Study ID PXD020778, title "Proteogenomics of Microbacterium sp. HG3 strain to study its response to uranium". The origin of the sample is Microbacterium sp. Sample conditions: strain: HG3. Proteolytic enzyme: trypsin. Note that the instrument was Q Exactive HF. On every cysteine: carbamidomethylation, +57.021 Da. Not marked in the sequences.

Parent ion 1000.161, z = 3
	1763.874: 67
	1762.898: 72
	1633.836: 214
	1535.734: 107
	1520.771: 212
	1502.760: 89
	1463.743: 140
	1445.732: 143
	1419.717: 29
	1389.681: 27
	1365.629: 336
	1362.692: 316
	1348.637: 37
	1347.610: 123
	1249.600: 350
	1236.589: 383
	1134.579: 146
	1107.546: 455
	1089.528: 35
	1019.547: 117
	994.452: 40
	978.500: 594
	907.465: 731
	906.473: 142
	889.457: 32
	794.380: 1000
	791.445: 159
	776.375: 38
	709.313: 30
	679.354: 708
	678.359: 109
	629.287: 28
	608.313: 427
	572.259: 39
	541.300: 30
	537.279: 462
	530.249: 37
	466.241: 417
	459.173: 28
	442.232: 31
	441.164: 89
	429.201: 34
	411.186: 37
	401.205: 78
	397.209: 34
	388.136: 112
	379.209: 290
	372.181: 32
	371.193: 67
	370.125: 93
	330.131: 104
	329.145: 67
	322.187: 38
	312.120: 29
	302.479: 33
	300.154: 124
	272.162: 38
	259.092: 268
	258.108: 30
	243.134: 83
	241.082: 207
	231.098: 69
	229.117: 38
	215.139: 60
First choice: AAIDAVHIDLDDLTGLEEEAIDAAASGFR - almost certain, 99%
PTMs: none; Calculated mass: 2997.4567 Da; Share of listed intensity explained: 95%; Backbone bonds with an ion: 24 of 28; Precursor neutral mass: 2997.461 Da; Stretches of unproven order: A1-D4, F28-R29
Identified fragments:
  322.187 y2
  379.209 y3
  466.241 y4
  537.279 y5
  608.313 y6
  679.354 y7
  794.380 y8
  907.465 y9
  978.500 y10
  1107.546 y11
  1236.589 y12
  1365.629 y13
  1535.734 y15
  371.193 b4
  442.232 b5
  541.300 b6
  678.359 b7
  791.445 b8
  906.473 b9
  1019.547 b10
  1134.579 b11
  1249.600 b12
  1362.692 b13
  1463.743 b14
  1520.771 b15
  1633.836 b16
  1762.898 b17
  776.375 y8-H2O
  889.457 y9-H2O
  1089.528 y11-H2O
  1347.610 y13-H2O
  1445.732 b14-H2O
  1502.760 b15-H2O
  215.139 int. LT
  229.117 int. ID
  231.098 int. EE-CO
  241.082 int. EE-H2O
  243.134 int. LE
  258.108 int. DAA
  259.092 int. EE
  272.162 int. LTG
  300.154 int. AID
  312.120 int. EEA-H2O
  329.145 int. DAAA
  330.131 int. EEA
  370.125 int. EEE-H2O
  388.136 int. EEE
  401.205 int. TGLE
  429.201 int. GLEE
  459.173 int. DLDD